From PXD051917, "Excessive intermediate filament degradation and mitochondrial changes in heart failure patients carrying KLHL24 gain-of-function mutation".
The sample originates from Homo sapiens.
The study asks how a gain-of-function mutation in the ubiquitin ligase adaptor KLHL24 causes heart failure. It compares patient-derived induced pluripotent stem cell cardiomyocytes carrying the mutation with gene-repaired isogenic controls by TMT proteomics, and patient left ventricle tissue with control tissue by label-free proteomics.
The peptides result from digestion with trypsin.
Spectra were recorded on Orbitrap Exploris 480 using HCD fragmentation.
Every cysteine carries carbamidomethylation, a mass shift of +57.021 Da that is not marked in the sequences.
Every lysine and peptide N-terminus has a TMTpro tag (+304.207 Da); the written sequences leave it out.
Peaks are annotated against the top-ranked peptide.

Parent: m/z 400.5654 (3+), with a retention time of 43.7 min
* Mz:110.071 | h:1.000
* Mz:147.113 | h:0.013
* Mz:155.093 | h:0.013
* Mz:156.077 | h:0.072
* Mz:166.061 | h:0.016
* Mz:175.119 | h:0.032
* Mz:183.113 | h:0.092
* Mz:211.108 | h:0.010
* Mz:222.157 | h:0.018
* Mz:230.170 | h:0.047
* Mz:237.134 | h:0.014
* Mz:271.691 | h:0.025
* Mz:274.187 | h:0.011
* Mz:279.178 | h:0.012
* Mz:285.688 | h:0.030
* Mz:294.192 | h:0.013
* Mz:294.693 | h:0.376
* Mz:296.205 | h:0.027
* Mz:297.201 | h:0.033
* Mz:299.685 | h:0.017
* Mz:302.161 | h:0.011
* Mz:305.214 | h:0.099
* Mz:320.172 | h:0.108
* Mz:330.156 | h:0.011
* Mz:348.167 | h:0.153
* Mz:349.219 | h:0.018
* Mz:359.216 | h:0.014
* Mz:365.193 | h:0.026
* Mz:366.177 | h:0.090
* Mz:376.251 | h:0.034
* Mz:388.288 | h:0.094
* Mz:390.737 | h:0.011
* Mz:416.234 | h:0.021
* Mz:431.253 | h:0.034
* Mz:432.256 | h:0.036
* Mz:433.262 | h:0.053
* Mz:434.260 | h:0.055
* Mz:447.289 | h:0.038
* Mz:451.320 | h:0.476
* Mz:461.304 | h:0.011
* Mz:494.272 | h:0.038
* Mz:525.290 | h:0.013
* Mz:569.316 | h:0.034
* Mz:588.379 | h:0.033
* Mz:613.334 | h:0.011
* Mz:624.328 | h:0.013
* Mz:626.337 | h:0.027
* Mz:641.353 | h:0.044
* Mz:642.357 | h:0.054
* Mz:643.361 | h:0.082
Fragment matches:
175.12 → y1 +R
274.19 → y2 +V
525.29 → y4 +NH
376.25 → b1 +A
447.29 → b2 +A
110.07 → immonium H
305.21 → cleaved tag
Sequence: AAVENHVR
Confidence in the match: fairly confident
Not ruled out: n/a
Modified residues: only the fixed ones | Elemental formula: C45[13C]7H87N15[15N]2O15 | Error: +0.1 ppm | Backbone bonds with an ion: 5 of 7 | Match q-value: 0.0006 | From protein: Ribose-5-phosphate isomerase (RPIA, P49247) | Location: 88-95 | Precursor neutral mass: 1198.674 Da